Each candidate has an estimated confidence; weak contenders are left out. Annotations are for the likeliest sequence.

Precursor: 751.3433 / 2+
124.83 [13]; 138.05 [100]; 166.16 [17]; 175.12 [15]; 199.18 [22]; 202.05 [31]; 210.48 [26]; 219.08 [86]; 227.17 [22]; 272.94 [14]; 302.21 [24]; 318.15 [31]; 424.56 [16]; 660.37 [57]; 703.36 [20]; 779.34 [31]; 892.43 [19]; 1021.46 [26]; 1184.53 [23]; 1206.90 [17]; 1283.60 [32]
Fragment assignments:
175.12	y_1
779.34	y_6
892.43	y_7
1021.46	y_8
1184.53	y_9
1283.60	y_10
219.08	b_2
318.15	b_3
Sequence: AM[Oxidation]VYELC[Carbamidomethyl]QSQTR
Chance of being right: 99%
Modifications: oxidation on M2 and carbamidomethylation on C7
Molecular formula: C61H100N18O22S2
Calculated mass: 1500.6701 Da
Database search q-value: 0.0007
Species: Phaeodactylum tricornutum
Precursor neutral mass: 1500.672 Da
Order not fixed by the main ion series: A1-M2, C7-T11

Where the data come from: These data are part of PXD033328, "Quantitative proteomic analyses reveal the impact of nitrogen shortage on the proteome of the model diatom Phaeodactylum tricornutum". Origin (species): Phaeodactylum tricornutum. Conditions of this sample: strain: Pt1 CCMP2561; material: cells; time: 7 days. Cleavage enzyme: trypsin. Acquired on Q Exactive HF with HCD.